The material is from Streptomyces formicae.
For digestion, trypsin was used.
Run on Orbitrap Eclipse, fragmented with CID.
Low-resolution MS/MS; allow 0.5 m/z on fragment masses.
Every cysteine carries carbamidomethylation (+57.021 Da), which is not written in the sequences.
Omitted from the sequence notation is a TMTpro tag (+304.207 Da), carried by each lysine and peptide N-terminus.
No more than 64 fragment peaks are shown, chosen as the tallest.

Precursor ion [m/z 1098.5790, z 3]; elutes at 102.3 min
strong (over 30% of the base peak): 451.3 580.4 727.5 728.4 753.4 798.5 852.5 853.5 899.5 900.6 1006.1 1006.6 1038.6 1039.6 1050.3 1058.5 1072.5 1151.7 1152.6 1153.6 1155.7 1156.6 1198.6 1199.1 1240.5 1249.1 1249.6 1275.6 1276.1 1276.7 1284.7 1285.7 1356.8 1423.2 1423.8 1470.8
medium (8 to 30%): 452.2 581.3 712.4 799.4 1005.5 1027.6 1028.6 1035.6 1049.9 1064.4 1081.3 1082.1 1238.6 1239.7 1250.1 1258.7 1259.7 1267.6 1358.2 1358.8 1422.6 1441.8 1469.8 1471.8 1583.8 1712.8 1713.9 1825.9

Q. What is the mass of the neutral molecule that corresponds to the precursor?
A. That works out to 3292.715 Da: (m/z − 1.00728) × 3.

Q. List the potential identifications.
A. YDAVVWLSTTGDVLNAEQQTAFEK
Probability correct: 0.99

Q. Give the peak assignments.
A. y1 +K 451.3 | y2 +E 580.4 | y3 +F 727.5 | y4 +A 798.5 | y5 +T 899.5 | y6 +Q 1027.6 | y7 +Q 1155.7 | y8 +E 1284.7 | y10 +NA 1469.8 | y16^2 1028.6 | y17^2 +S 1072.5 | b4 753.4 | b5 +V 852.5 | b6 +W 1038.6 | b7 +L 1151.7 | b8 +S 1238.6 | b16^2 1005.5 | b19^2 +EQQ 1198.6 | y8-17 1267.6 | b20-18^2 1239.7 | b23^2 or b10-18 1422.6 | y1+i 452.2 | y2+i 581.3 | y3+i 728.4 | y4+i 799.4 | y5+i 900.6 | b6+i 1039.6 | y7+i 1156.6

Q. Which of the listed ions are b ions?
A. b4, b5, b6, b7, b8, b16 and b19.

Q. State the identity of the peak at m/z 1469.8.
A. mz=1469.8; ion=y10; description=the last 10 residues (NAEQQTAFEK), charge 1+

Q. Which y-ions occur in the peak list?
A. y1, y2, y3, y4, y5, y6, y7, y8, y10, y16 and y17.

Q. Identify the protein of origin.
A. Cytochrome (KY5_6932, A0A291QJF7), residues 89 to 112.